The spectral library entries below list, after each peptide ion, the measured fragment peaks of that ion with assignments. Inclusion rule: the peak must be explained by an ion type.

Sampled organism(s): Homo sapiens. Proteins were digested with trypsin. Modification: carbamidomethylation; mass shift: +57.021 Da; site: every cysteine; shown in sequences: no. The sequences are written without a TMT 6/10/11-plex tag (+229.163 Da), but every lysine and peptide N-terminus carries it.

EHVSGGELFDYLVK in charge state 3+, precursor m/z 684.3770
110.072 29 <imm. H> / 120.081 60 <imm. F> / 136.076 73 <imm. Y> / 230.170 76 <intact tag> / 376.276 100 <y1+> / 463.232 28 <b7++> / 475.343 90 <y2+> / 496.274 37 <b2+>
588.428 28 <y3+> / 595.342 28 <b3+> / 751.483 18 <y4+> / 866.519 22 <y5+> / 925.454 61 <b7+>
Assignment confidence: 0.99